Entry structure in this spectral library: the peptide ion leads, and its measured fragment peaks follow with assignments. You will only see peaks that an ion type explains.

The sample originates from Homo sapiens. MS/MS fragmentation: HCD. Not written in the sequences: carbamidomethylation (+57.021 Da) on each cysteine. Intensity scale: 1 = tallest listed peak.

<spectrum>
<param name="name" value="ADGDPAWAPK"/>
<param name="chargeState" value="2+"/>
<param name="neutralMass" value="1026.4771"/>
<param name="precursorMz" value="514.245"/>
<Mz>129.102 130.086 141.102 145.060 147.113 159.076 159.091 169.097 173.056 187.071 226.083 226.155 244.092 244.165 288.084 315.203 335.189 341.112 341.148 355.179 359.118 426.213 501.289 572.321 669.372 841.423 956.451</Mz>
<rel_int>0.07 0.05 0.05 0.04 0.12 0.51 0.04 0.12 0.12 0.73 0.07 0.04 0.21 0.46 0.12 0.27 0.32 0.05 0.06 0.14 0.25 0.21 0.11 0.11 1.00 0.36 0.24</rel_int>
<ion>"y1-H2O" "y1-NH3" "int(PA-CO)" "int(DG-CO)" "y1" "a2" "Imm-W" "int(PA)" "int(DG)" "b2" "b3-H2O" "y2-H2O" "b3" "y2" "int(DGD)" "y3" "y6++" "b4-H2O" "int(GDPA)" "int(PAW)" "b4" "int(PAWA)" "y4" "y5" "y6" "y8" "y9"</ion>
</spectrum>
Certainty: high, 99%

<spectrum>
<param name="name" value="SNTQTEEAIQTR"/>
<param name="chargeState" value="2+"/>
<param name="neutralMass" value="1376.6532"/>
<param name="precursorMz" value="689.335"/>
<Mz>101.071 174.087 175.120 202.082 230.114 276.169 285.122 303.129 404.225 514.233 517.309 529.277 579.800 588.347 588.803 717.390 846.431 947.474 1075.541</Mz>
<rel_int>0.13 0.05 0.12 0.58 0.18 0.11 0.18 0.30 0.22 0.06 0.22 0.14 0.10 0.26 0.06 0.35 0.51 1.00 0.29</rel_int>
<ion>"Imm-Q" "a2" "y1" "b2" "int(TQ)" "y2" "b3-H2O" "b3" "y3" "b5-H2O" "y4" "y9-H2O++" "y10-H2O++" "y5" "y10++" "y6" "y7" "y8" "y9"</ion>
</spectrum>
Certainty: high, 99%

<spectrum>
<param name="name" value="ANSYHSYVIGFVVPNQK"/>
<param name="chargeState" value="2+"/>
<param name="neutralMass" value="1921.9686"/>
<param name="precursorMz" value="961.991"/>
<Mz>101.071 110.071 120.081 129.102 130.086 136.076 147.112 186.087 197.128 212.103 225.098 255.107 257.160 258.144 273.118 275.169 340.161 389.211 469.240 486.266 545.245 573.237 585.337 642.261 660.272 795.337 805.320 823.331 888.495 922.405 953.482 1001.566 1035.488 1092.503 1100.634 1211.574 1239.592 1338.645 1350.719 1351.728 1437.720</Mz>
<rel_int>0.04 0.17 0.10 0.12 0.05 0.07 0.08 0.03 0.04 0.12 0.05 0.03 0.07 0.11 0.04 0.11 0.15 0.07 0.15 1.00 0.09 0.09 0.11 0.04 0.09 0.04 0.08 0.11 0.07 0.16 0.03 0.04 0.13 0.06 0.04 0.04 0.09 0.08 0.04 0.05 0.10</rel_int>
<ion>"Imm-Q" "Imm-H" "Imm-F" "y1-H2O" "y1-NH3" "Imm-Y" "y1" "b2" "int(VP)" "int(PN)" "int(HS)" "b3-H2O" "y2-H2O" "y2-NH3" "b3" "y2" "int(PNQ)" "y3" "y4-NH3" "y4" "a5" "b5" "y5" "b6-H2O" "b6" "a7" "b7-H2O" "b7" "y8" "b8" "prec-NH3++" "y9" "b9" "b10" "y10" "a11" "b11" "b12" "y12" "y12 isotope" "b13"</ion>
</spectrum>
Certainty: high, 99%